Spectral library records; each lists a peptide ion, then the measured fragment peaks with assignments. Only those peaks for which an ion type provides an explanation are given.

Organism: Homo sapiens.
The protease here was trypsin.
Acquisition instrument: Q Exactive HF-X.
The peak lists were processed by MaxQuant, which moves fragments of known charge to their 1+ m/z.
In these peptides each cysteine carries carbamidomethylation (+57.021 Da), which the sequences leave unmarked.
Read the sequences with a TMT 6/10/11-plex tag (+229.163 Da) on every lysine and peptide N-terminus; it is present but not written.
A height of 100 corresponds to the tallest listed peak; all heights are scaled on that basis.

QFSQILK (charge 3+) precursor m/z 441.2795
101.0712 14 imm Q
120.0811 36 imm F
198.0878 3 internal SQ-H2O
216.0985 2 internal SQ
230.1709 46 tag ion
330.2342 14 a1
358.2296 74 b1
359.2494 2 y1-NH3
376.2767 100 y1
477.3033 11 a2
489.3609 94 y2
505.2984 40 b2
564.3368 8 a3
574.3201 42 b3-H2O
592.3303 33 b3
602.4454 17 y3
692.3948 17 a4
702.3794 9 b4-H2O
713.4775 3 y4-NH3
720.3898 35 b4
805.4777 2 a5
833.4731 2 b5
Probability correct: 0.99

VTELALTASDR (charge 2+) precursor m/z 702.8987
102.0551 3 imm E
112.0871 6 imm R-NH3
158.0928 9 y1-NH3
175.1194 61 y1
230.1709 100 tag ion
273.1201 5 y2-NH3
290.1464 3 y2
301.2444 23 a1
329.2397 22 b1
344.1824 4 internal TEL
360.1522 6 y3-NH3
415.2208 3 y8-NH3²⁺
430.2875 5 b2
431.1894 3 y4-NH3
448.2158 3 y4
531.3352 3 a3
549.2640 3 y5
559.3306 18 b3
644.4187 3 a4
672.4153 17 b4
733.3858 5 y7
743.4527 25 b5
846.4700 7 y8
856.5364 8 b6
939.5737 4 b7-H2O
957.5823 4 b7
975.5126 4 y9
1076.5615 17 y10
1404.7933 71 precursor
Probability correct: 0.99

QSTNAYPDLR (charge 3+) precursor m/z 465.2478
112.0872 3 imm R-NH3
136.0761 78 imm Y
158.0929 9 y1-NH3
175.1195 26 y1
185.0926 3 internal PD-CO
213.0876 11 internal PD
230.1710 43 tag ion
271.1770 8 y2-NH3
288.2040 100 y2
330.2348 6 a1
358.2298 21 b1
403.2310 8 y3
427.2516 6 b2-H2O
445.2622 13 b2
483.2571 4 y4-NH3
500.2837 37 y4
518.3154 3 a3
528.2994 12 b3-H2O
546.3106 10 b3
632.3585 7 a4
642.3427 4 b4-H2O
660.3536 42 b4
663.3480 3 y5
703.3957 8 a5
731.3909 17 b5
Probability correct: 0.99